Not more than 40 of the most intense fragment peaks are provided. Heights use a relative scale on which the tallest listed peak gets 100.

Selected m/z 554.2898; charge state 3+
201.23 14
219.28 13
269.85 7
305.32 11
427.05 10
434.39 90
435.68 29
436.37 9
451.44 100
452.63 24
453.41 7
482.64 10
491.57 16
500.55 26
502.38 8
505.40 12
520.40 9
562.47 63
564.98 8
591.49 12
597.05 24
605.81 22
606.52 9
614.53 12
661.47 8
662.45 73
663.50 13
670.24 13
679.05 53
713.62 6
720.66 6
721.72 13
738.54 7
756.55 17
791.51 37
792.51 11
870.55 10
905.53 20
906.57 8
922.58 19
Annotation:
| m/z | ion |
|---|---|
| 451.44 | y1 |
| 269.85 | y2²⁺ |
| 756.55 | y3 |
| 870.55 | y4 |
| 435.68 | y4²⁺ |
| 500.55 | y5²⁺ |
| 564.98 | y6²⁺ |
| 614.53 | y7²⁺ |
| 434.39 | b1 |
| 662.45 | b3 |
| 791.51 | b4 |
| 905.53 | b5 |
| 562.47 | b6²⁺ |
| 520.40 | y2-H2O |
| 738.54 | y3-H2O |
| 427.05 | y4-H2O²⁺ |
| 491.57 | y5-H2O²⁺ |
| 597.05 | b7-H2O²⁺ |
| 505.40 | a2 |
| 452.63 | y1 iso1 |
| 663.50 | b3 iso1 |
| 792.51 | b4 iso1 |
| 906.57 | b5 iso1 |
Candidate: (+304.21)-EVEENW(+31.99)SK(+304.21)
Confidence: 90%
Molecular formula: C58[13C]14H113N17[15N]2O25; Monoisotopic mass: 1659.8565 Da; Mass error: -5.4 ppm; Bond coverage: 7 of 7; Precursor neutral mass: 1659.848 Da

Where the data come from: Source species: Rattus rattus. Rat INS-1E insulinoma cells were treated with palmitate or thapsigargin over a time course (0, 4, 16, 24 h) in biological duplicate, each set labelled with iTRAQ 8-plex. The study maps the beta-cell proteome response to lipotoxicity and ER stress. Digestion enzyme: trypsin. Acquisition details: instrument LTQ Orbitrap Velos, fragmentation CID. Low-resolution MS/MS; allow 0.5 m/z on fragment masses.